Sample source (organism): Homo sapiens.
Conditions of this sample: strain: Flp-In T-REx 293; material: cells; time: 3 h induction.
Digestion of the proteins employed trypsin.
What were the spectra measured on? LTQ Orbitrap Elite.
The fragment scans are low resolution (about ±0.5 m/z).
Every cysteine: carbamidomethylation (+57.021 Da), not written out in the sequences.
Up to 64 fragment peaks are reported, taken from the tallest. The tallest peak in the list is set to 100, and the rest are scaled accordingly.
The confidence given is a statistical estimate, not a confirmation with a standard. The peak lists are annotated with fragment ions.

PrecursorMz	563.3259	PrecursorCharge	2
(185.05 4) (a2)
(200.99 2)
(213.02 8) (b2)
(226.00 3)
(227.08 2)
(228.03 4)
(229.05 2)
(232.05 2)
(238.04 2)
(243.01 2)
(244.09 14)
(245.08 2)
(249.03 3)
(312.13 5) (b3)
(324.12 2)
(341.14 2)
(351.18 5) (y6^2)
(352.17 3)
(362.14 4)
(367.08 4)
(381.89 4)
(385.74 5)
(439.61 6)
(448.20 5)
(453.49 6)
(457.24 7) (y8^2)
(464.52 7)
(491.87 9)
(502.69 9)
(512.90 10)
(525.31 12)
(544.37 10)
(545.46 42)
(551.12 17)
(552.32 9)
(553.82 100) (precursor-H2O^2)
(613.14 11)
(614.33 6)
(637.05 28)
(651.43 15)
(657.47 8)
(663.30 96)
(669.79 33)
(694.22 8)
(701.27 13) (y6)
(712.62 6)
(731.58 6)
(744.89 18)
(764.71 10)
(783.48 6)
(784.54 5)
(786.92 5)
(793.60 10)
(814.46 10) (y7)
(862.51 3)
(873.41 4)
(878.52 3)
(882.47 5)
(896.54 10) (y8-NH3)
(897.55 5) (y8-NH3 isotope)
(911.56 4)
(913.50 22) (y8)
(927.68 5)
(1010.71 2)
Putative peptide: VLVLSQDYGK[+4.0251]
Assignment confidence: 35%